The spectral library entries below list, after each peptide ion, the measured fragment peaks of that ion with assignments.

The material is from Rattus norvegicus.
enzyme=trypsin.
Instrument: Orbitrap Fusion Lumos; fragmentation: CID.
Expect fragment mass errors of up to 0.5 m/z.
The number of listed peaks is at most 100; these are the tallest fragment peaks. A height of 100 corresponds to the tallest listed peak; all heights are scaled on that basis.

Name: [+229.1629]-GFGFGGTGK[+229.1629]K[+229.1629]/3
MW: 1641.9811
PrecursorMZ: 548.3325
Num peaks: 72
230.1 4
287.2 1
367.4 1
376.3 4 y1
395.8 2
406.4 1
417.3 1
429.3 2
434.2 1
446.3 2
463.6 2
469.9 1
474.6 2
489.3 1
491.2 2
493.1 1
493.8 2
494.7 8
495.6 2
503.5 4 y6++
510.1 2
511.0 2
512.4 3
515.6 5
516.3 5
517.0 1
518.1 1
525.8 1
526.9 8
527.8 5
530.1 5
531.2 1
532.1 3
532.9 4
533.9 4
535.3 3
536.2 2
537.9 2
539.2 5
539.9 2
541.5 2
542.4 10 precursor-H2O+++
543.6 2
544.3 1
576.8 2
605.5 5 y8++
626.3 2
627.3 4
632.6 1
634.5 4 b9++
638.3 1
643.4 5
644.3 1
645.6 2
648.4 3
657.4 2
663.8 1
670.3 2
678.8 6 y9++
679.6 1
706.1 3
707.5 14
721.2 3
733.7 1
734.5 6
735.6 2
743.1 100
744.0 14
744.8 10
745.5 2
757.5 1
1326.8 2
Conf.: 99%

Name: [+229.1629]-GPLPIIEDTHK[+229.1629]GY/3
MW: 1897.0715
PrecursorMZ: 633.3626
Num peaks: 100
230.2 10
239.2 2 y2
248.3 2
297.8 5
298.8 4
313.1 2
354.3 2
356.4 2
358.3 2
367.3 15 y4++
376.3 6
391.2 2
408.8 2
410.8 5
417.9 25 y5++
420.9 2
453.3 2
463.6 6
466.4 3
467.3 3
469.3 2
475.4 11 y6++ or b7++
477.5 2
493.8 2
494.7 2
497.3 16 b3
498.3 4 b3 isotope
516.1 2
531.0 6
539.9 17 y7++
544.8 6
548.3 6
550.3 3
551.4 2
552.4 2
554.2 100 b11+++
555.4 2
567.2 6
568.1 4
573.2 34 b12+++
574.2 3
578.8 5
579.5 3
583.5 6
587.3 2
595.3 2
596.4 34 y3
597.3 6 y3 isotope
600.3 2
601.3 2
602.1 3
606.7 3
608.9 2
611.6 2
612.9 5
615.4 5
616.3 4
617.5 3
618.3 11
619.1 3
620.4 14
621.7 10
622.9 2
624.9 2
627.6 47 precursor-H2O+++
638.6 2
643.1 4
652.1 9 b10++
665.7 3
666.4 4
674.4 2
679.4 2
680.5 2
696.3 16
701.5 3 y10++
707.5 25 b5
708.4 9 b5 isotope
718.6 3
733.4 14 y4
734.4 5 y4 isotope
752.5 2
820.5 9 b6
821.6 6 b6 isotope
834.5 5 y5
835.5 5
870.7 7
871.5 8
872.7 7
949.5 14 y6
950.5 7 y6 isotope
974.5 4
1064.6 14 b8
1065.6 9 b8 isotope
1078.5 5 y7
1079.5 3 y7 isotope
1147.7 3
1148.6 3
1165.6 7 b9
1166.8 5 b9 isotope
1191.7 2 y8
Conf.: 99%

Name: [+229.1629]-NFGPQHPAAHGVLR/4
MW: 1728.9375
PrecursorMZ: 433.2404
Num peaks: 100
175.1 8 y1
226.1 5
230.2 9
274.7 8
288.1 7 y2
291.3 9 y5++
308.2 3
311.3 3
320.0 8
321.0 8
323.0 9
326.8 5
331.5 4
343.0 6
344.2 14 b1
345.1 9
357.3 3
361.2 5
362.4 4
376.3 5
377.3 4
378.4 5
379.5 4
383.2 5
387.2 6 y3
389.0 5
394.9 16
396.8 4
397.8 4
401.2 74
402.3 5
409.2 3
410.1 4
410.8 100 y8++
411.9 31
412.7 11
414.0 7
415.1 42
417.1 22
418.6 10
420.1 17
420.7 12
423.2 5
424.2 26
425.2 6
426.9 13
428.2 7
441.8 8
444.3 39 y4
445.3 6 y4 isotope
448.7 8
452.0 4
455.9 19 b6++
457.9 5
470.2 21
471.1 6
479.3 30 y9++
481.9 4
490.3 4
491.3 14 b2
497.6 6
500.5 6
501.7 17
502.5 14
504.5 3
505.3 12
509.5 5
514.9 3
518.8 11
519.8 5
524.4 41
525.4 19
526.1 4
534.2 7
535.0 13
539.8 9 b8++
540.8 4
543.4 4
548.3 38 b3
549.3 8 b3 isotope
561.4 5
562.4 3
566.8 5
570.0 8
570.9 6
574.4 10
575.4 57 b9++
576.8 3
581.3 7 y5
591.9 21 y11++
620.6 5
652.3 3 y6
691.3 4
707.4 5
708.4 5
709.5 4
723.5 5 y7
773.4 16 b5
774.2 6 b5 isotope
820.5 8 y8
Conf.: 99%

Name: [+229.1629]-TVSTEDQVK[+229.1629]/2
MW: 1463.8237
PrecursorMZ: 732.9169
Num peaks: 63
230.2 4
287.2 1
303.2 1
331.2 6 b1
376.3 12 y1
402.3 2
430.3 8 b2
474.2 2
475.3 3 y2
517.3 3 b3
585.3 3 y3-H2O
586.3 7 y3-NH3
602.2 2
603.4 31 y3
604.3 1 y3 isotope
618.4 3 b4
643.4 1
654.0 3
654.8 2
655.8 1
667.2 1
683.6 1
687.2 1
691.9 28
700.0 2
700.9 69
701.6 5
705.6 1
711.0 10
711.9 1
715.0 3
718.3 8
719.4 2
723.9 100 precursor-H2O++
747.4 4 b5
844.4 2
847.4 4 y5
862.4 39 b6
863.2 3 b6 isotope
948.5 5 y6
990.6 6 b7
991.5 4 b7 isotope
1017.6 3 y7-H2O
1035.6 15 y7
1036.5 1 y7 isotope
1088.6 1
1089.6 10 b8
1090.5 1 b8 isotope
1106.6 1
1107.6 3
1134.7 9 y8
1135.7 1 y8 isotope
1217.7 2
1235.7 5
1271.8 1
1272.7 2
1288.7 1
1289.7 2
1290.6 2
1306.7 13
1307.7 10
1308.7 8
1310.6 5
Conf.: 99%